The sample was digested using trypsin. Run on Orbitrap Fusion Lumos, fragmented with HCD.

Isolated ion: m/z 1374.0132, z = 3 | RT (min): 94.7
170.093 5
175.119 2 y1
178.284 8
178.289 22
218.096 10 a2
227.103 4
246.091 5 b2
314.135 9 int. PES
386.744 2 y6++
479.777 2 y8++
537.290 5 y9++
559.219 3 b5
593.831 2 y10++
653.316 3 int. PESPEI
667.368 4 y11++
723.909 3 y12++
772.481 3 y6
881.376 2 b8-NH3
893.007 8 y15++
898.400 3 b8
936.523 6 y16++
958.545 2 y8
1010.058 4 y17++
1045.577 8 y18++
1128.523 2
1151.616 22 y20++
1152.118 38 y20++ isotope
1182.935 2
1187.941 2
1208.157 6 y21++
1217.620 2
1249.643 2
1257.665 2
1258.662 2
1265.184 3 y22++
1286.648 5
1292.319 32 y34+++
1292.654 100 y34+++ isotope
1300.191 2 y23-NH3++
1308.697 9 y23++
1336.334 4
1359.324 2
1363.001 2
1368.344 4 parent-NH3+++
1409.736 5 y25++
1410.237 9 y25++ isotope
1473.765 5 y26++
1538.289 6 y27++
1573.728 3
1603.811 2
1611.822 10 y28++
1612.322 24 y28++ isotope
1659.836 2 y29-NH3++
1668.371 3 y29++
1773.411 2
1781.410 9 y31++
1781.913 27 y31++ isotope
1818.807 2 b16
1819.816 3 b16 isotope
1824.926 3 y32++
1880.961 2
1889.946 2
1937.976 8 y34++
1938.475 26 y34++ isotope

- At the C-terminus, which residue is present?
  R = arginine.

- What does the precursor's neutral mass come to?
  Multiplying (m/z − 1.00728) by 3 gives a neutral mass of 4119.018 Da.

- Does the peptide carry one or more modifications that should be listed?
  No reportable modification.

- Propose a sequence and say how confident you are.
  NMPESPEIFEQAMSNLPDAFSPQLLFLDADRNTLIR
ID confidence: confident, 99%
Other candidates: -